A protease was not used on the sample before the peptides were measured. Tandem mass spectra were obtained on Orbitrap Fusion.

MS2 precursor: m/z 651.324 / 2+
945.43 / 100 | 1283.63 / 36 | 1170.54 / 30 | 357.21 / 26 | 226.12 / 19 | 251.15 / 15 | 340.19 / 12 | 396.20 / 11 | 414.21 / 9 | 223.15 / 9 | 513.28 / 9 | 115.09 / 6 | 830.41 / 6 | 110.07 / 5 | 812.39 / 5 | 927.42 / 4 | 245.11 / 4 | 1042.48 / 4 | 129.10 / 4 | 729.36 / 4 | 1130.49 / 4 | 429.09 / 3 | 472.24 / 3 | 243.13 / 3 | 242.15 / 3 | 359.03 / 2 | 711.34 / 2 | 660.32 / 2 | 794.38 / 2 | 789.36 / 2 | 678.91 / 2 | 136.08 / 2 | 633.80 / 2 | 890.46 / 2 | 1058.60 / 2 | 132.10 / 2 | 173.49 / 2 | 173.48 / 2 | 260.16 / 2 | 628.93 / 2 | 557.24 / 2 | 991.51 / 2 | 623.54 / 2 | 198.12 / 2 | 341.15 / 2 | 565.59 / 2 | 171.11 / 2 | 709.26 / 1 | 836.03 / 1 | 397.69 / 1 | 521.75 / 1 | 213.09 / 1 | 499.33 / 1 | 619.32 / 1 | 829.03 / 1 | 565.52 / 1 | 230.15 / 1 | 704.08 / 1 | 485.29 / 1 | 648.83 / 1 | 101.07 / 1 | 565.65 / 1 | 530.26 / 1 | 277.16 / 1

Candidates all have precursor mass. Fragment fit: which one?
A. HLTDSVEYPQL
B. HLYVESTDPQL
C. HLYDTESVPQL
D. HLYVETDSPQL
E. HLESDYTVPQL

B, which is HLYVESTDPQL. Matches among the b and y ions: 8 for A, 15 for B, 9 for C, 12 for D and 8 for E.

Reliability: confident, 99%
Ion assignments: 945.43 is b(8) | 1170.54 is b(10) | 357.21 is y(3) | 226.12 is internal-PQ | 251.15 is b(2) | 340.19 is y(3)-NH3 | 396.20 is b(3)-H2O | 414.21 is b(3) | 223.15 is a(2) | 513.28 is b(4) | 830.41 is b(7) | 110.07 is imm H | 812.39 is b(7)-H2O | 927.42 is b(8)-H2O | 1042.48 is b(9) | 729.36 is b(6) | 472.24 is y(4) | 243.13 is y(2)-NH3 | 242.15 is y(2)-H2O | 711.34 is b(6)-H2O | 660.32 is y(6) | 789.36 is y(7) | 136.08 is imm Y | 132.10 is y(1) | 260.16 is y(2) | 198.12 is internal-PQ-CO | 341.15 is internal-DPQ | 521.75 is b(9)^2 | 213.09 is internal-DP | 101.07 is imm Q | 277.16 is internal-LY